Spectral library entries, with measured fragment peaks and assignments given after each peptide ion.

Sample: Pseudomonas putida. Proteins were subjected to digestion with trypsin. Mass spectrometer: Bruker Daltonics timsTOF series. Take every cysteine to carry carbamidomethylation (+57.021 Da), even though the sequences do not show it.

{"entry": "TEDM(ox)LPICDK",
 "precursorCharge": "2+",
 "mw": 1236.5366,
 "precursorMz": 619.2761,
 "peak_mz": [203.105, 346.125, 376.155, 385.190, 392.115, 420.111, 422.172, 469.741, 470.226, 475.154, 486.202, 493.163, 504.230, 505.258, 542.246, 555.776, 561.274, 578.250, 580.312, 587.281, 588.236, 601.301, 606.242, 606.306, 610.806, 614.298, 632.306, 642.292, 728.328, 745.389, 861.449, 872.966, 892.424, 944.453, 1007.452, 1008.449, 1010.501, 1011.441, 1019.501, 1138.549],
 "intensity": [8, 8, 4, 4, 5, 4, 10, 4, 4, 4, 4, 9, 4, 5, 8, 3, 8, 4, 4, 10, 5, 5, 10, 5, 17, 4, 100, 4, 5, 17, 4, 3, 13, 6, 10, 27, 5, 4, 4, 7],
 "label": ["a2", "b3", "internal DM(ox)L", "", "internal EDM(ox)", "", "y3", "", "", "b4-H2O", "internal PICD", "b4", "y8++", "", "b5-CH4SO", "", "", "a5", "", "", "b5-H2O", "", "b5", "", "", "y5-H2O", "y5", "", "", "y6", "", "", "y7", "", "y8", "", "", "", "", ""]}
Reliability: 0.99

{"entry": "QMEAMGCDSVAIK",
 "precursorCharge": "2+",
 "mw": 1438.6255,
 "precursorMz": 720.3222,
 "peak_mz": [243.081, 261.162, 331.238, 372.122, 376.184, 389.157, 391.155, 415.134, 422.233, 443.162, 460.183, 485.745, 502.249, 517.331, 529.263, 540.760, 548.231, 560.285, 583.287, 590.191, 592.198, 632.361, 659.346, 660.350, 674.362, 687.802, 705.331, 711.313, 711.815, 742.376, 773.465, 792.389, 820.358, 849.414, 878.438, 967.429, 978.472, 980.445, 1051.483, 1181.536],
 "intensity": [20, 9, 19, 70, 11, 20, 8, 8, 8, 24, 10, 11, 21, 10, 13, 28, 16, 25, 9, 14, 8, 24, 9, 9, 13, 28, 8, 38, 97, 14, 12, 18, 81, 100, 16, 24, 7, 37, 26, 11],
 "label": ["b2-NH3", "", "y3", "b3-NH3", "", "", "", "", "", "b4-NH3", "b4", "", "", "y5", "", "", "", "", "", "", "", "y6", "", "", "", "", "", "precursor-H2O++", "precursor-NH3++", "", "", "y7", "", "y8", "", "", "", "y9", "y10", ""]}
Reliability: 0.99

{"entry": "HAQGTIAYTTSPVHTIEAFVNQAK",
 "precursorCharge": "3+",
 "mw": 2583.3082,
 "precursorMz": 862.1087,
 "peak_mz": [337.161, 460.250, 537.794, 548.266, 555.269, 583.286, 597.293, 605.795, 608.313, 629.334, 679.353, 706.383, 727.391, 732.866, 733.367, 756.056, 762.055, 777.418, 783.380, 783.895, 839.932, 842.415, 856.107, 904.454, 906.468, 939.970, 961.499, 962.504, 989.007, 1013.496, 1019.553, 1045.545, 1063.040, 1120.061, 1120.603, 1124.582, 1131.538, 1188.611, 1210.581, 1224.125],
 "intensity": [5, 13, 11, 8, 8, 8, 11, 24, 5, 19, 20, 14, 19, 15, 19, 34, 13, 13, 29, 7, 23, 9, 100, 11, 16, 15, 11, 20, 13, 5, 5, 6, 19, 7, 6, 26, 8, 74, 5, 23],
 "label": ["b3", "y4", "", "", "", "", "", "b12-H2O++", "b6", "y11++", "b7", "y6", "y13++", "b14++", "b14++ iso1", "", "", "y7", "b15++", "", "b16++", "b8", "precursor-H2O+++", "b17++", "y8", "b18++", "", "", "y18++", "b19++", "y9", "y19++", "b20++", "b21++", "y10", "y21++", "b11", "y22++", "b12-H2O", "y23++"]}
Reliability: 0.99